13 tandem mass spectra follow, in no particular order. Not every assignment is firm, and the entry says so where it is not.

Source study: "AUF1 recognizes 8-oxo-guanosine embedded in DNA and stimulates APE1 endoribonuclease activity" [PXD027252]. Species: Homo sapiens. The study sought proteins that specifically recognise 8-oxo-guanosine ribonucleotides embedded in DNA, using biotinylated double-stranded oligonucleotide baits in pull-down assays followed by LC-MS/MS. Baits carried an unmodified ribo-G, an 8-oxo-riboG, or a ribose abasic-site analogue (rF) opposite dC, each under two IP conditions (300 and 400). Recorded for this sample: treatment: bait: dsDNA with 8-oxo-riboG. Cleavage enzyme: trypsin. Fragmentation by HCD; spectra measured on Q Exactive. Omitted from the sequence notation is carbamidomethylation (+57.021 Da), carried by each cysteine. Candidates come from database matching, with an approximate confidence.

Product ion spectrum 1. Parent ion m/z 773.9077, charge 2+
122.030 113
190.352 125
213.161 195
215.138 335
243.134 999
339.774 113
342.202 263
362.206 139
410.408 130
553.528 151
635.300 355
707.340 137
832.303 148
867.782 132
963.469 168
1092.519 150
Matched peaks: 362.206 = y_3 +SQK; 635.300 = y_6 +SEG; 963.469 = y_9 +SQL; 1092.519 = y_10 +E; 243.134 = b_2 +LE; 342.202 = b_3 +V; 215.138 = a_2; 213.161 = internal-VL
Top hit: LEVLESQLSEGSQK [fairly confident]

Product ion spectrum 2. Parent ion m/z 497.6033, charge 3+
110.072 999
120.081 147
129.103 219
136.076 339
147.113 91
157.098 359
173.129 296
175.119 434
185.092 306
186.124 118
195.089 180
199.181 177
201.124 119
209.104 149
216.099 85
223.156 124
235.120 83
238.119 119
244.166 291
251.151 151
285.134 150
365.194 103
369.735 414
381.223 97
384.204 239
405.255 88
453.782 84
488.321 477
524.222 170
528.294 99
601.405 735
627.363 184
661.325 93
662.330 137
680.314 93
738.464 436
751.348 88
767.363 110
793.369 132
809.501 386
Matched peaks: 147.113 = y_1 +K; 244.166 = y_2 +P; 381.223 = y_3 +H; 528.294 = y_4 +F; 627.363 = y_5 +V; 195.089 = b_2 +GH; 524.222 = b_5 +NTN; 680.314 = b_7 +VG; 751.348 = b_8 +A; 129.103 = y_1-H2O; 384.204 = internal-VFH; 110.072 = imm. H; 120.081 = imm. F
Top hit: GHNTNVGAIVFHPK [confident]

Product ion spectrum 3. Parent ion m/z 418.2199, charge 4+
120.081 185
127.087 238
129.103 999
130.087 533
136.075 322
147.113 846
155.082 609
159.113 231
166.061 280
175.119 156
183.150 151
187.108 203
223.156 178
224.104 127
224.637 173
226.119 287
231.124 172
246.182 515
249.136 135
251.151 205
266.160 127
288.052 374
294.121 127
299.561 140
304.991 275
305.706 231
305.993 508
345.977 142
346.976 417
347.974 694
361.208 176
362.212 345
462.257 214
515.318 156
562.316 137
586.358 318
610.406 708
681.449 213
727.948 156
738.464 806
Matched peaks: 147.113 = y_1 +K; 246.182 = y_2 +V; 361.208 = y_3 +D; 462.257 = y_4 +T; 266.160 = b_2 +KH; 129.103 = y_1-H2O; 130.087 = y_1-NH3; 249.136 = b_2-NH3; 562.316 = b_5-H2O
Top hit: KHQVSVEGTNQTDVK [fairly confident]

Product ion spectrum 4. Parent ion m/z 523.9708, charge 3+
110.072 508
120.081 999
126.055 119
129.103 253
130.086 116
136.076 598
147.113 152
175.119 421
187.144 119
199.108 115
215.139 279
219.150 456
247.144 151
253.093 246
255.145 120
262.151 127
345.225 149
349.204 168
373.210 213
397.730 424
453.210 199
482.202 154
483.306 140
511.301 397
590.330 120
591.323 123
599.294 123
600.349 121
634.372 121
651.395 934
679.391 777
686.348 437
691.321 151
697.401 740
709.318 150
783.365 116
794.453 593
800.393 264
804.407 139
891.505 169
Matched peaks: 175.119 = y_1 +R; 600.349 = y_5; 697.401 = y_6 +P; 349.204 = y_6++; 794.453 = y_7 +P; 397.730 = y_7++; 891.505 = y_8 +P; 511.301 = b_5; 679.391 = b_7 +PA; 255.145 = y_2-NH3; 591.323 = b_6-NH3; 483.306 = a_5; 651.395 = a_7
Top hit: RPGSLPAPPPSQLPR [fairly confident]

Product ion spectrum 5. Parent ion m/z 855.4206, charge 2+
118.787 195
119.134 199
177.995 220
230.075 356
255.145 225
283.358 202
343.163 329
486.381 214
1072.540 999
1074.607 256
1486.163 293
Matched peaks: 1072.540 = y_10; 230.075 = b_2 +ND; 343.163 = b_3 +I; 255.145 = y_2-NH3
Top hit: NDIASHPPVEGSYAPR [tentative]

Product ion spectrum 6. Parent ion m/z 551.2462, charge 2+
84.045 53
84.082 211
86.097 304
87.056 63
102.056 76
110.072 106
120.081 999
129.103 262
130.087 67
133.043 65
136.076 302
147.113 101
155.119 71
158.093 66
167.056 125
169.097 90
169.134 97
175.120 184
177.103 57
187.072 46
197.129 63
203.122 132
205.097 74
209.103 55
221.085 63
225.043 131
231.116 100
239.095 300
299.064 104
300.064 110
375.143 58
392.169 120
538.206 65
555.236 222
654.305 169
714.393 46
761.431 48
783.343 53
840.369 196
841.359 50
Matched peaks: 175.120 = y_1 +R; 392.169 = y_3 +GC; 555.236 = y_4 +Y; 654.305 = y_5 +V; 783.343 = y_6 +E; 840.369 = y_7 +G; 158.093 = y_1-NH3; 375.143 = y_3-NH3; 538.206 = y_4-NH3; 87.056 = a_2; 177.103 = internal-GF-CO; 187.072 = internal-GE; 205.097 = internal-GF; 84.045 = imm. E-H2O; 102.056 = imm. E; 120.081 = imm. F; 133.043 = imm. C(cam); 136.076 = imm. Y
Top hit: GGFGEVYGCR [confident]

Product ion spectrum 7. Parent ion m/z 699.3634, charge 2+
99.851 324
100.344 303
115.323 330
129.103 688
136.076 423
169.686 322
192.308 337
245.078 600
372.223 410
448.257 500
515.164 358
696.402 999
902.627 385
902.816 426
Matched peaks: 372.223 = y_3 +PQK; 696.402 = y_7; 245.078 = b_2 +ED; 129.103 = y_1-H2O
Top hit: EDLALCPGLGPQK [fairly confident]

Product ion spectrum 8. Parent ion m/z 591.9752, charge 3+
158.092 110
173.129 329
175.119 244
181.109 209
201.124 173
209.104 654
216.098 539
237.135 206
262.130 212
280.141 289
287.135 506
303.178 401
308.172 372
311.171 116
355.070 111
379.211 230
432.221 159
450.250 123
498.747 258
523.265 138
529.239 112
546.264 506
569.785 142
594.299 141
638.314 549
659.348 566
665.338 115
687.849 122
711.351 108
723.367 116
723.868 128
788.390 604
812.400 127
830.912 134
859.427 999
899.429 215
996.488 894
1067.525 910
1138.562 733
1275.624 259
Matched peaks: 175.119 = y_1 +R; 303.178 = y_3 +AG; 432.221 = y_4 +E; 546.264 = y_5 +N; 659.348 = y_6 +I; 788.390 = y_7 +E; 859.427 = y_8 +A; 996.488 = y_9 +H; 498.747 = y_9++; 1067.525 = y_10 +A; 1138.562 = y_11 +A; 569.785 = y_11++; 1275.624 = y_12 +H; 638.314 = y_12++; 687.849 = y_13++ +V; 723.367 = y_14++ +A; 830.912 = y_16++ +SQ; 201.124 = b_2 +IS; 158.092 = y_1-NH3; 529.239 = y_5-NH3; 311.171 = b_3-H2O; 173.129 = a_2; 181.109 = internal-HA-CO; 209.104 = internal-HA; 216.098 = internal-SQ; 237.135 = internal-VH; 280.141 = internal-HAA; 287.135 = internal-SQA; 308.172 = internal-AVH; 379.211 = internal-AVHA; 723.868 = y_14++ iso1
Top hit: ISQAVHAAHAEINEAGR [confident]

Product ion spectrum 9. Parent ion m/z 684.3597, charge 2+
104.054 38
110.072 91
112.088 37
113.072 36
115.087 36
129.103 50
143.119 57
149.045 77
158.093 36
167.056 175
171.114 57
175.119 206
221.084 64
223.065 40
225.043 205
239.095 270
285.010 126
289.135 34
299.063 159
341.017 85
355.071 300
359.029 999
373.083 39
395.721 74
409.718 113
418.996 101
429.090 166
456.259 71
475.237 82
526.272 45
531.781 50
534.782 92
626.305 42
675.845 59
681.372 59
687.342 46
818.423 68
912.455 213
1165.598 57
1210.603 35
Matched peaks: 175.119 = y_1 +R; 687.342 = y_5; 912.455 = y_7 +PQ; 534.782 = y_8++ +R; 171.114 = b_2 +VA; 456.259 = b_4 +ER; 681.372 = b_6 +PQ; 818.423 = b_7 +H; 409.718 = b_7++; 475.237 = b_8++ +M; 531.781 = b_9++ +L; 158.093 = y_1-NH3; 289.135 = y_2-NH3; 526.272 = y_8-NH3++; 626.305 = y_10-NH3++; 143.119 = a_2; 675.845 = p-NH3++; 104.054 = imm. M; 110.072 = imm. H; 112.088 = imm. R-NH3
Top hit: VAERPQHMLMR [confident]

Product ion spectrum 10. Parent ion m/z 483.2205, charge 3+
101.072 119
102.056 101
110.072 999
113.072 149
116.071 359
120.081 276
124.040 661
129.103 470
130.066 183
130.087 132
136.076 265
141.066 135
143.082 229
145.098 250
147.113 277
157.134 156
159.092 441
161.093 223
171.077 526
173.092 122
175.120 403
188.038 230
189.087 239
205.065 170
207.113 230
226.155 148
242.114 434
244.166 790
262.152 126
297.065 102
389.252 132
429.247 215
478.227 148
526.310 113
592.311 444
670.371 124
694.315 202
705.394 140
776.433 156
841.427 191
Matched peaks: 175.120 = y_1 +R; 389.252 = y_3 +TI; 526.310 = y_4 +H; 670.371 = y_6 +GS; 841.427 = y_8 +GN; 205.065 = b_2 +GM[+15.9949]; 141.066 = b_2-CH4SO; 102.056 = imm. E; 110.072 = imm. H; 159.092 = imm. W
Top hit: GM[+15.9949]WSEGNGSHTIR [confident]

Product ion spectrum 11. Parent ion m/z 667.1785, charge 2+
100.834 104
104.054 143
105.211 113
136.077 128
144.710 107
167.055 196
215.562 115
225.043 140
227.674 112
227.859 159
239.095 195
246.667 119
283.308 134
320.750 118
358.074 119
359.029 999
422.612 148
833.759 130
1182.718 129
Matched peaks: none made
Top hit: no peptide assigned

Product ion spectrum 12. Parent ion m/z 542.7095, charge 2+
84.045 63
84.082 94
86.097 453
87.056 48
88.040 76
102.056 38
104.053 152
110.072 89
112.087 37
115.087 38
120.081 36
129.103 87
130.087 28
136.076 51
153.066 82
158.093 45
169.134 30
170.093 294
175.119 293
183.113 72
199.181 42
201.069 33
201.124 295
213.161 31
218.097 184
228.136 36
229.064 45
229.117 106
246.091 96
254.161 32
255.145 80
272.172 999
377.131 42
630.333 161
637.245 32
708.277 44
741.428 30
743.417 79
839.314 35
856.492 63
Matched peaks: none made
Top hit: unidentified

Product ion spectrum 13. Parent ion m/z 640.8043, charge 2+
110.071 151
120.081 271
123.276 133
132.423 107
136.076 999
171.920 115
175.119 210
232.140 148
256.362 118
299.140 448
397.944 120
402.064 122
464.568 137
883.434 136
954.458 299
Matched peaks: 175.119 = y_1 +R; 883.434 = y_7; 954.458 = y_8 +A; 299.140 = a_2; 120.081 = imm. F; 136.076 = imm. Y
Top hit: YYAFDEAFVR [leaning]